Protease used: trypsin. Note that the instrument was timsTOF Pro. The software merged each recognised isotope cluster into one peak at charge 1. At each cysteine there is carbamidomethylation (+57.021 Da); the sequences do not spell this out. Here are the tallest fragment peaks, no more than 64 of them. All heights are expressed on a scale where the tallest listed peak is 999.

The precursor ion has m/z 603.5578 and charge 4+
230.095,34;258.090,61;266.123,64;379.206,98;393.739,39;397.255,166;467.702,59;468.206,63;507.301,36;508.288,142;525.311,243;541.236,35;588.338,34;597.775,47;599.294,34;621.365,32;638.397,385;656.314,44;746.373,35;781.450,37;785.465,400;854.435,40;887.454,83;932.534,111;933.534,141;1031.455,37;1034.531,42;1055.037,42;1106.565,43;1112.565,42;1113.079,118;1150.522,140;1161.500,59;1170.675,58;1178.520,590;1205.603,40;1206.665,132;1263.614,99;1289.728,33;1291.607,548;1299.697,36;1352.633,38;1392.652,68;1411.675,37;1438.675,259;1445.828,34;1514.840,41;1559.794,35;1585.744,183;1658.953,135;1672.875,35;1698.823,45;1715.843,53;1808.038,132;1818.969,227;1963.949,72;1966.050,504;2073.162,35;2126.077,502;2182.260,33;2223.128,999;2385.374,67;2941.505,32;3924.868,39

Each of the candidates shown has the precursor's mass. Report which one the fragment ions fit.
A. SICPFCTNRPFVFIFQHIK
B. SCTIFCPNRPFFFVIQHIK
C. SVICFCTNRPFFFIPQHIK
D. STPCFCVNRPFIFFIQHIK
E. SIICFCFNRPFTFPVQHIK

STPCFCVNRPFIFFIQHIK, labeled D.

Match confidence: secure
Peak identities: {"internal PC-CO": 230.095, "internal PC": 258.090, "internal QH": 266.123, "internal IQH": 379.206, "y3": 397.255, "y4-H2O": 507.301, "y4-NH3": 508.288, "y4": 525.311, "y9-NH3²⁺": 588.338, "p-NH3⁴⁺": 599.294, "y5-NH3": 621.365, "y5": 638.397, "y6": 785.465, "y7": 932.534, "y16-NH3²⁺": 1055.037, "y10": 1289.728, "y11": 1445.828, "y13": 1658.953, "y14": 1818.969, "y15": 1966.050, "y16": 2126.077, "y17": 2223.128}